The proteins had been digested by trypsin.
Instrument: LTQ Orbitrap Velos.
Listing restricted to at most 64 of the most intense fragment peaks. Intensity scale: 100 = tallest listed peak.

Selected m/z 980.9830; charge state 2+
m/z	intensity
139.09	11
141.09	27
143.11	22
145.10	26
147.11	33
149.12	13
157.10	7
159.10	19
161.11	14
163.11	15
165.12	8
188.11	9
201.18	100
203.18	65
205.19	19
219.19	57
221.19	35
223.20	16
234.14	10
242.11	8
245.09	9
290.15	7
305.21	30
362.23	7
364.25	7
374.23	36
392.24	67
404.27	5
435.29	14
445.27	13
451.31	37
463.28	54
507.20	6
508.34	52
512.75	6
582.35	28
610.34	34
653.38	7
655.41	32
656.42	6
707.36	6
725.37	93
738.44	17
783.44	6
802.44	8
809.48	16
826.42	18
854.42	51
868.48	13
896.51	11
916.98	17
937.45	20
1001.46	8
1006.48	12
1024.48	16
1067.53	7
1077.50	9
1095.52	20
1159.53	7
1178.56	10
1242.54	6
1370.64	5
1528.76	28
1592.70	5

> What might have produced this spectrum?
[iTRAQ8plex]-SAFDEM[Oxidation]SAM[Oxidation]FGK[iTRAQ8plex]
Reliability: secure
Could also be: -

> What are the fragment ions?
[(305.21, "cleaved tag"), (364.25, "a1"), (392.24, "b1"), (435.29, "a2"), (445.27, "b2-H2O"), (451.31, "y1"), (463.28, "b2"), (508.34, "y2"), (582.35, "a3"), (610.34, "b3"), (655.41, "y3"), (707.36, "b4-H2O"), (725.37, "b4"), (738.44, "y4-CH4SO"), (802.44, "y4"), (809.48, "y5-CH4SO"), (826.42, "a5"), (854.42, "b5"), (896.51, "y6-CH4SO"), (937.45, "b6-CH4SO"), (1001.46, "b6"), (1024.48, "b7-CH4SO"), (1095.52, "b8-CH4SO"), (1159.53, "b8")]